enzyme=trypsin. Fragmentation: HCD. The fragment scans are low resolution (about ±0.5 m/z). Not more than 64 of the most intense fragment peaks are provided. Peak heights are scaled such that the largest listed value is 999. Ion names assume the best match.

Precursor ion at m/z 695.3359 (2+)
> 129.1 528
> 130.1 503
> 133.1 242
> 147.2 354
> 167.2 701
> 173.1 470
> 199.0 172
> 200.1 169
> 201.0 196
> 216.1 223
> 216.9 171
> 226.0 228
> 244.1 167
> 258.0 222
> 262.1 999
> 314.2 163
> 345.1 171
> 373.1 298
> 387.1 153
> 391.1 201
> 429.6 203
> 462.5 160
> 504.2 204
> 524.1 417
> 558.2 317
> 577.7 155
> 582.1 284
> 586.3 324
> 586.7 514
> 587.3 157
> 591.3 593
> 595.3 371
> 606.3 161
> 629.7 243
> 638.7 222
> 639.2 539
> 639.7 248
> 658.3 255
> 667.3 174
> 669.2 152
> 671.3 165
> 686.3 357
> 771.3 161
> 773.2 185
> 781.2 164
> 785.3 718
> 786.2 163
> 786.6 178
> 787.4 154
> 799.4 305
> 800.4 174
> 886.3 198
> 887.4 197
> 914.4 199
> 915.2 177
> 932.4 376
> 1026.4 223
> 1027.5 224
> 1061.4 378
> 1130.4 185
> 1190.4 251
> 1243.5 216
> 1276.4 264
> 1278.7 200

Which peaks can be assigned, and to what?
147.2: y1, 262.1: y2, 391.1: y3, 504.2: y4, 591.3: y5, 785.3: y6, 932.4: y7, 1061.4: y8, 595.3: y9 2+, 1276.4: y10, 639.2: y10 2+, 201.0: b2, 799.4: b6, 886.3: b7, 1243.5: b10, 129.1: y1-H2O, 244.1: y2-H2O, 914.4: y7-H2O, 781.2: b6-H2O, 173.1: a2, 771.3: a6, 686.3: precursor-H2O 2+, 786.2: y6 M+1, 800.4: b6 M+1

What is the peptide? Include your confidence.
1) LSQEFH(cam)SLEDK | good

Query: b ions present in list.
b2, b6, b7 and b10.

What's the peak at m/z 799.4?
m/z 799.4 represents b6, namely the first 6 residues (LSQEFH), charge 1+.